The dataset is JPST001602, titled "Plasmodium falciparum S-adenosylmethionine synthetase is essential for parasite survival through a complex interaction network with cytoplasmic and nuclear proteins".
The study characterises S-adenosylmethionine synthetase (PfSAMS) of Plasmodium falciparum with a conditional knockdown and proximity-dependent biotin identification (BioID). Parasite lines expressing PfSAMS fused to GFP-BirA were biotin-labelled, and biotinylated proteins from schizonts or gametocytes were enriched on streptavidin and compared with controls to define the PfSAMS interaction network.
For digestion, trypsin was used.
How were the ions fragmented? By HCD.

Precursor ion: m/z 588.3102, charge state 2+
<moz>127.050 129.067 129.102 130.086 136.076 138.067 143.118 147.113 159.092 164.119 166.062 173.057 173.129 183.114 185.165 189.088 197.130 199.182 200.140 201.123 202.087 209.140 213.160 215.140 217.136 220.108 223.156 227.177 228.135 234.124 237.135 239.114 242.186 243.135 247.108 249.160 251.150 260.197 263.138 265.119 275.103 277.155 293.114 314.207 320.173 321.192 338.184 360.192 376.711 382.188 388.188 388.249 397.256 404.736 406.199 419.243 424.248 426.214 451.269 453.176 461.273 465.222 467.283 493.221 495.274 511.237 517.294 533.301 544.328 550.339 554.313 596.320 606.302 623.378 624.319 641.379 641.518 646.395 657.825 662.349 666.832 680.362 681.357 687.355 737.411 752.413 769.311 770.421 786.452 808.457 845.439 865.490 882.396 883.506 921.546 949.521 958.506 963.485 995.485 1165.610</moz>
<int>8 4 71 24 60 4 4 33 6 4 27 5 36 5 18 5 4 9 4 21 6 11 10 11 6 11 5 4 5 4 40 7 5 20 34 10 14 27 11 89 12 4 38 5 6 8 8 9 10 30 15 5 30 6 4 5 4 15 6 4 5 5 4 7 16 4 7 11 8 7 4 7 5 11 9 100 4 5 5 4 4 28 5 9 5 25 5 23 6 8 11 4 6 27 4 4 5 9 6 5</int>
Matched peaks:
129.102  y1-H2O+
130.086  y1-NH3+
136.076  imm. Y
147.113  y1+
215.140  internal LE-CO
223.156  internal HL-CO
242.186  y2-H2O+
243.135  internal LE
249.160  internal YL-CO
251.150  internal HL
260.197  y2+
265.119  a2+
275.103  b2-H2O+
277.155  internal YL
293.114  b2+
321.192  y5++
376.711  y6-H2O++
382.188  internal PFH
388.188  b3-H2O+
397.256  y3+
406.199  b3+
495.274  internal PFHL
544.328  y4+
641.379  y5+
752.413  y6-H2O+
770.421  y6+
865.490  y7-H2O+
883.506  y7+
Candidates: {"EYLEPFHLK": 0.99}
Molecular formula: C57H82N12O15
Theoretical neutral mass: 1174.6023 Da
Backbone bonds with an ion: 7 of 8
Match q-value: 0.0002
Order taken from the database: E1-Y2
Further peaks fit a co-eluting peptide: VHTVLISTQHAEDIKYEQLK [z=4] - b2+ 237.135, b3+ 338.184, b5+ 550.339, y5+ 680.362, y6+ 808.457, y7+ 921.546, y9+ 1165.610